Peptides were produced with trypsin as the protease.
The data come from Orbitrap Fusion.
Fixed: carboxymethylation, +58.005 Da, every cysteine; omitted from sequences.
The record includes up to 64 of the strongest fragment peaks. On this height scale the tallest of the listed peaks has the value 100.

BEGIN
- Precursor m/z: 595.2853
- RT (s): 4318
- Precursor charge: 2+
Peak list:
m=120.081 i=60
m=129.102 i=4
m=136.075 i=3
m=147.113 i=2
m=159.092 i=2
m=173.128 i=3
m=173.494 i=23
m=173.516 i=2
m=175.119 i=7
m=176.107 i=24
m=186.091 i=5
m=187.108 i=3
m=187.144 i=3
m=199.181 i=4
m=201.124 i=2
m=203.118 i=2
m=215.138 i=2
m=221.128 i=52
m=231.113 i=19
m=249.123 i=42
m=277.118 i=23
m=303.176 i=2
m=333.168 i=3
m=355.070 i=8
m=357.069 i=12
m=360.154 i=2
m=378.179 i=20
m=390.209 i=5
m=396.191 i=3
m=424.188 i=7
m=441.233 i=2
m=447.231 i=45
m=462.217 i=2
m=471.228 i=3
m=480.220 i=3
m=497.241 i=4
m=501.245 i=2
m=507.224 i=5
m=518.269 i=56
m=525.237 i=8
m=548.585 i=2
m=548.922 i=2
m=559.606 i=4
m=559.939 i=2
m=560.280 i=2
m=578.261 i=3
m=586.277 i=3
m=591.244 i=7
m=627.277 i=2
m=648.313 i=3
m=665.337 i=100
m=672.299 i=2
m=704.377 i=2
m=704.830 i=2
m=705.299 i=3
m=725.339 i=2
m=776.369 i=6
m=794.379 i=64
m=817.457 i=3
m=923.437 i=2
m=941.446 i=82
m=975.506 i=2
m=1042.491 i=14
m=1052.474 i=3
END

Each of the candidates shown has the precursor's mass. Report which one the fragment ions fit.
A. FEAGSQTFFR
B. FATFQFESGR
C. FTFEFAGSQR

The answer is C. Totals of matched b and y ions: 3 for A, 2 for B and 15 for C.

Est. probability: 0.99
Assignments:
imm. F: 120.081
y1: 175.119
a2: 221.128
b2-18: 231.113
b2: 249.123
internal-FE: 277.118
y2: 303.176
y6^2: 333.168
b3-18: 378.179
y3: 390.209
b3: 396.191
internal-FEF: 424.188
y4: 447.231
y8-18^2: 462.217
y8^2: 471.228
a4: 497.241
y5-17: 501.245
b4-18: 507.224
y5: 518.269
b4: 525.237
precursor-18^2: 586.277
y6-17: 648.313
y6: 665.337
b5: 672.299
y7-18: 776.369
y7: 794.379
y8-18: 923.437
y8: 941.446
y9: 1042.491